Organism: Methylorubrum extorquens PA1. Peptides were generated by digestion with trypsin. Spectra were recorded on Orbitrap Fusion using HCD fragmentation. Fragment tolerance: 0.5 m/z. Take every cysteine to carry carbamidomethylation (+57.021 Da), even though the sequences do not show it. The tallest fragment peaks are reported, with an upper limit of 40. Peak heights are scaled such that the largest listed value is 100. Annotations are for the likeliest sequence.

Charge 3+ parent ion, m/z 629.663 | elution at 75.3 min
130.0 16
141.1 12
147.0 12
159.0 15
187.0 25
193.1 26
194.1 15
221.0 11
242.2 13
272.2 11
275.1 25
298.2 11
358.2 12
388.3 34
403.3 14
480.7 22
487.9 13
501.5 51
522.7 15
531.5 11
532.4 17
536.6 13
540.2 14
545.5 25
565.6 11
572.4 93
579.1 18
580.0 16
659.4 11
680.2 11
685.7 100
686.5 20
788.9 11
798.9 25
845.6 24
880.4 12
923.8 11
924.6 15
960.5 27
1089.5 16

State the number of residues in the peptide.
Residue count: 18.

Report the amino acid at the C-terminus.
Lysine, symbol K.

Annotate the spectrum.
147.0 → y1
275.1 → y2
388.3 → y3
501.5 → y4
572.4 → y5
685.7 → y6
659.4 → b7
845.6 → b9
960.5 → b10
480.7 → b10²⁺
1089.5 → b11
545.5 → b11²⁺
159.0 → a2
187.0 → b2 or b4²⁺
798.9 → y7 or b16-NH3²⁺

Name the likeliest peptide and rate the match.
GEGKGETGEDEILALLQK
Confidence: 99%

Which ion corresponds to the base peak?
The signal at m/z 685.7 corresponds to y6, namely the last 6 residues (LALLQK), charge 1+.

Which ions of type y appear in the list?
y1, y2, y3, y4, y5 and y6.